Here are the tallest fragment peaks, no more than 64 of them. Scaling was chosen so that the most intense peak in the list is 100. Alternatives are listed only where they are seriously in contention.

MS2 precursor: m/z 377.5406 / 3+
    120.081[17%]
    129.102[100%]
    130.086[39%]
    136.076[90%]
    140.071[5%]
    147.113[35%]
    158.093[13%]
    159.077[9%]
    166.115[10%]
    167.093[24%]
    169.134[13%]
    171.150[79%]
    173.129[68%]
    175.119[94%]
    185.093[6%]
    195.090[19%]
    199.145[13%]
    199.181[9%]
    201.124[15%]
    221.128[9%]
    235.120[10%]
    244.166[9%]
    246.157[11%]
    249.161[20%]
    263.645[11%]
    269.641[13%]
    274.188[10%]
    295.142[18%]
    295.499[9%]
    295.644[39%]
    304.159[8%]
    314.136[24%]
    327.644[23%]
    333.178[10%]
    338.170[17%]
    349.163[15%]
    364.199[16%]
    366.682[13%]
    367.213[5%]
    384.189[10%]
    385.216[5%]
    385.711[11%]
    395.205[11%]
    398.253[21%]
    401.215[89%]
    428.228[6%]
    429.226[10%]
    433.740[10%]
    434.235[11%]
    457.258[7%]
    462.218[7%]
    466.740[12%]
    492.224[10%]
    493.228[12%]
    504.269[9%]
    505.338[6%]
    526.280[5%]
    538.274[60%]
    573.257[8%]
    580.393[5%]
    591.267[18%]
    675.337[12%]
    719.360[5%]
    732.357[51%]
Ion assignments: y_1 (175.119), y_3 (401.215), a_2 (171.150), y_4 (538.274), y_6 (732.357), y_5++ (338.170), y_4++ (269.641), y_6++ (366.682), y_1-NH3 (158.093), b_2 (199.145), y_5 (675.337), y_8++ (466.740), internal-SIGH (395.205), y_3-NH3 (384.189), y_2 (304.159)
Possible identities:
#1 VVSIGHHPER 0.99
Chemical formula: C49H79N17O14 | Calculated mass: 1129.5992 Da | Precursor mass error: +0.6 ppm | Bonds covered: 7 of 9 | Organism: Treponema denticola | Observed mass: 1129.600 Da | Order taken from the database: S3-I4

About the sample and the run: The sample was prepared from Treponema denticola ATCC 35405. Label-free proteomics of Treponema denticola outer membrane vesicles and cellular fractions to localise outer membrane proteins and lipoproteins. Whole cell samples are compared with other fractions across replicates. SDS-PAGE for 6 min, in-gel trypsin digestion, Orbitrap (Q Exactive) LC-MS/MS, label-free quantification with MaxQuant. Sample conditions: strain: ATCC 35405. Proteins were proteolysed with trypsin. Instrument = Q Exactive; fragmentation = HCD.